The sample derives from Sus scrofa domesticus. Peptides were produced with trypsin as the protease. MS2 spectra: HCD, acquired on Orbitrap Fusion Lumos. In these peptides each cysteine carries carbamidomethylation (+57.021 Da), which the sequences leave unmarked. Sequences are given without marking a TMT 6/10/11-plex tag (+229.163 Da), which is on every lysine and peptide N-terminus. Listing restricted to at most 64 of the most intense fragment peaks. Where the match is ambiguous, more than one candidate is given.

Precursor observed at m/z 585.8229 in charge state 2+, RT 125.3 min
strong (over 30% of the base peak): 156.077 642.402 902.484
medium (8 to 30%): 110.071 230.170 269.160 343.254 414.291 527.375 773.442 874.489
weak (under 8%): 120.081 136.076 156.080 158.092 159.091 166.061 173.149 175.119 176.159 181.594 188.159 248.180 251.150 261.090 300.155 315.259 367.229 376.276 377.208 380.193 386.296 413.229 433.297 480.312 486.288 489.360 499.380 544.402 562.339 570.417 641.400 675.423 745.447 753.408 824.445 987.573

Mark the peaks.
156.077 (y1 +H), 269.160 (y2 +I), 343.254 (b1 +L), 414.291 (b2 +A), 527.375 (b3 +L), 642.402 (b4 +D), 773.442 (b5 +M), 902.484 (b6 +E), 251.150 (y2-H2O), 380.193 (y3-H2O), 315.259 (a1), 386.296 (a2), 499.380 (a3), 745.447 (a5), 874.489 (a6), 261.090 (internal ME), 300.155 (internal ALD), 110.071 (Imm-H), 230.170 (tag ion)

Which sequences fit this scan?
LALDMEIH
Reliability: 99%